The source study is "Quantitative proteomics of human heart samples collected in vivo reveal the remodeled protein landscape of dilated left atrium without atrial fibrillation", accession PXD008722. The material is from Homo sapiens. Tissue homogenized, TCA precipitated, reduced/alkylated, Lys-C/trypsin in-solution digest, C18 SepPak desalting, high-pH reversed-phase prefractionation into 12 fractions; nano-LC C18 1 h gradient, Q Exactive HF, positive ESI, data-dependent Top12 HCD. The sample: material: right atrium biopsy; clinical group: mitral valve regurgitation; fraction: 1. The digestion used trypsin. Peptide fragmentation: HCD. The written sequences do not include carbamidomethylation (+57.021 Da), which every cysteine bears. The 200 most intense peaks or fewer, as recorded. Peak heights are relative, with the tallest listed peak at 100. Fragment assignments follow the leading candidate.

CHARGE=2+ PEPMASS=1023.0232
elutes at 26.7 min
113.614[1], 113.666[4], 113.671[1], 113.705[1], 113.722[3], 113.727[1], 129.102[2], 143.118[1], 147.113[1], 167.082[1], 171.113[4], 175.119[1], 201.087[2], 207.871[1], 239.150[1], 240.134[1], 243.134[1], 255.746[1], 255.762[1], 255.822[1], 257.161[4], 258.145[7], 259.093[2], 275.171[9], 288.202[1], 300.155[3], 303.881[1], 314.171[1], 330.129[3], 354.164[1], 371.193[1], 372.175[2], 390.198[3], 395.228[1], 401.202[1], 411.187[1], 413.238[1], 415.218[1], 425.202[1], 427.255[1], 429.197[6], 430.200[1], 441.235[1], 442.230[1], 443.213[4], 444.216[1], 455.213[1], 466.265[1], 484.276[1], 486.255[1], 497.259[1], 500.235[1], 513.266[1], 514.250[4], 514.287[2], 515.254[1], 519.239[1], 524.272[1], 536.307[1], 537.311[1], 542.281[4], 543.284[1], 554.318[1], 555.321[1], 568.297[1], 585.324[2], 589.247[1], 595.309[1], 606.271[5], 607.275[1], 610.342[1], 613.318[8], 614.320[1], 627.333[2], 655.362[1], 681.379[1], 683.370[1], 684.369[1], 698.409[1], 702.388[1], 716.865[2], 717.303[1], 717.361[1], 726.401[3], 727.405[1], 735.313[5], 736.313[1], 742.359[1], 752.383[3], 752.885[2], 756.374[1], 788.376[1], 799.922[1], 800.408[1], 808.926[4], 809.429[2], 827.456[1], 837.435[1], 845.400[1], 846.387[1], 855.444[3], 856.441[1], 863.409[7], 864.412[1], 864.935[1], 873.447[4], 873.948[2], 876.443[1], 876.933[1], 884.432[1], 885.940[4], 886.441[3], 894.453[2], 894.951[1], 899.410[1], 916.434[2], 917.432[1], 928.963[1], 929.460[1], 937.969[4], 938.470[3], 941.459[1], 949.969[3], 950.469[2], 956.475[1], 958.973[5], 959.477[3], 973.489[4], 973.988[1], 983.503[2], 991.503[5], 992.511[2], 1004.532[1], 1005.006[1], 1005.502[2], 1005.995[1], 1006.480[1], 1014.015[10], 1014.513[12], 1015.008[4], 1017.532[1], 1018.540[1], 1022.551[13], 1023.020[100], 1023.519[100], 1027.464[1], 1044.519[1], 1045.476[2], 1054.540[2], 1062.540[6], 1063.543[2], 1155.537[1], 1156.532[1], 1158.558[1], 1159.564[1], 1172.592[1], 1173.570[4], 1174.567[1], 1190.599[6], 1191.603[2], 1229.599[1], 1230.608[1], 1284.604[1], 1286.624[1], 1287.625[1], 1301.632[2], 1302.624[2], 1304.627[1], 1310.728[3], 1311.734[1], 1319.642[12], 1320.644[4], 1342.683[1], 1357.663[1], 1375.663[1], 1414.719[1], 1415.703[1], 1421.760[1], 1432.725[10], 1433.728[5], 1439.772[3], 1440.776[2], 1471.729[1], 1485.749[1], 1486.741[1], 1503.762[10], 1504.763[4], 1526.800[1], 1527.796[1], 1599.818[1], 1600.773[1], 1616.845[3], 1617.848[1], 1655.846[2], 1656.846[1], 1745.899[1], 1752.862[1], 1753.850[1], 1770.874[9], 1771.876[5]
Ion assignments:
y(1)-H2O: 129.10
a(2): 143.12
y(1): 147.11
b(2): 171.11
int AE: 201.09
int EL: 243.13
y(2)-H2O: 257.16
y(2)-NH3: 258.15
int EE: 259.09
y(2): 275.17
b(3): 300.16
int ELA: 314.17
int AEE: 330.13
int EEL-H2O: 354.16
int LEQ: 371.19
int EEL: 372.18
y(3): 390.20
a(4): 401.20
b(4)-H2O: 411.19
int ELAL: 427.26
b(4): 429.20
b(4) 13C: 430.20
int ALEQ: 442.23
int AEEL: 443.21
int AEEL 13C: 444.22
a(5): 514.29
y(4): 519.24
b(5)-H2O: 524.27
b(5): 542.28
b(5) 13C: 543.28
a(6): 585.32
y(5)-NH3: 589.25
b(6)-H2O: 595.31
y(5): 606.27
y(5) 13C: 607.28
b(6): 613.32
b(6) 13C: 614.32
a(7): 698.41
y(12)++: 716.87
y(6)-H2O: 717.30
y(12)++ 13C: 717.36
b(7): 726.40
b(7) 13C: 727.41
y(6): 735.31
y(6) 13C: 736.31
y(13)++: 752.38
y(13)++ 13C: 752.89
y(14)-H2O++: 799.92
y(14)-NH3++: 800.41
y(14)++: 808.93
y(14)++ 13C: 809.43
b(8)-H2O: 837.44
y(7)-H2O: 845.40
y(7)-NH3: 846.39
b(8): 855.44
b(8) 13C: 856.44
y(7): 863.41
y(7) 13C: 864.41
y(15)-NH3++: 864.94
y(15)++: 873.45
y(15)++ 13C: 873.95
b(16)-H2O++: 876.93
b(16)++: 885.94
b(16)++ 13C: 886.44
y(16)-H2O++: 928.96
y(16)-H2O++ 13C: 929.46
y(16)++: 937.97
y(16)++ 13C: 938.47
b(17)-NH3++: 941.46
b(17)++: 949.97
b(17)++ 13C: 950.47
y(17)++: 973.49
y(17)++ 13C: 973.99
b(9): 983.50
y(8): 991.50
y(8) 13C: 992.51
p-H2O++: 1014.02
p-H2O++ 13C: 1014.51
p-H2O++ 13C2: 1015.01
p++: 1023.02
p++ 13C: 1023.52
b(10): 1054.54
y(9): 1062.54
y(9) 13C: 1063.54
y(10)-H2O: 1172.59
y(10)-NH3: 1173.57
y(10)-NH3 13C: 1174.57
y(10): 1190.60
y(10) 13C: 1191.60
y(11)-H2O: 1301.63
y(11)-H2O 13C: 1302.62
b(12): 1310.73
b(12) 13C: 1311.73
y(11): 1319.64
y(11) 13C: 1320.64
y(12)-H2O: 1414.72
y(12)-NH3: 1415.70
b(13)-H2O: 1421.76
y(12): 1432.73
y(12) 13C: 1433.73
b(13): 1439.77
b(13) 13C: 1440.78
y(13)-H2O: 1485.75
y(13)-NH3: 1486.74
y(13): 1503.76
y(13) 13C: 1504.76
b(14): 1526.80
b(14) 13C: 1527.80
y(14)-NH3: 1599.82
y(14): 1616.85
y(14) 13C: 1617.85
b(15): 1655.85
b(15) 13C: 1656.85
y(15): 1745.90
b(16)-H2O: 1752.86
b(16): 1770.87
b(16) 13C: 1771.88
Hits:
- VAEELALEQAKKESEDQK | almost certain
Molecular formula: C86H145N23O34; Precursor error: -0.3 ppm; Intensity explained: 85%; Bond coverage: 17 of 17; Precursor neutral mass: 2044.032 Da